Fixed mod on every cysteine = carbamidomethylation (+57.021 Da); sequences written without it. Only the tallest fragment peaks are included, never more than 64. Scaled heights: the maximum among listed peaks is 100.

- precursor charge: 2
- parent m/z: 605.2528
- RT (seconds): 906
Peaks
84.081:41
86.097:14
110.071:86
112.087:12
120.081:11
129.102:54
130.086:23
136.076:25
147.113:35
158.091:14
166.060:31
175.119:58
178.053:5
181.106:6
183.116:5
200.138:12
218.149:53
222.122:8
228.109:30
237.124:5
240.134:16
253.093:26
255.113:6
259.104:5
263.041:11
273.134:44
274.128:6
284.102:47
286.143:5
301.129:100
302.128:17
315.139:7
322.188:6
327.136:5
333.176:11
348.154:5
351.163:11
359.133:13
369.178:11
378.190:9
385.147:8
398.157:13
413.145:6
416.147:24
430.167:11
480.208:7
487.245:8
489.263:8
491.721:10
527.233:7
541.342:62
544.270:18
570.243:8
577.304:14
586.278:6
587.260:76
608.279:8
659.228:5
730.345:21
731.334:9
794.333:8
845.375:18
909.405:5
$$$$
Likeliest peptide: YHDWGAM[Oxidation]DAK (very high)
Modifications: oxidation on M7
Formula: C53H72N14O17S
Monoisotopic mass: 1208.4921 Da
Matched intensity: 46%
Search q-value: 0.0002
From protein: Gamma-crystallin A (Cryga, P04345)
Residues: 154-163
Organism: Mus musculus
What each peak is: {"imm(K-NH3)": 84.081, "imm(H)": 110.071, "y1-H2O": 129.102, "y1-NH3": 130.086, "imm(Y)": 136.076, "y1": 147.113, "y2-H2O": 200.138, "y2": 218.149, "a2": 273.134, "b2": 301.129, "y3": 333.176, "internal-DWG": 359.133, "b7-H2O 2+": 430.167, "y4": 480.208, "y6-CH4SO": 544.270, "y6": 608.279, "y7-CH4SO": 730.345, "y8-CH4SO": 845.375}

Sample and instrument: Material from Mus musculus was analysed. Conditions of this sample: strain: C57BL/6J; material: retina; extract: global proteome (no glycan enrichment). The protein sample was treated with trypsin for digestion. The spectra were recorded on LTQ Orbitrap Velos.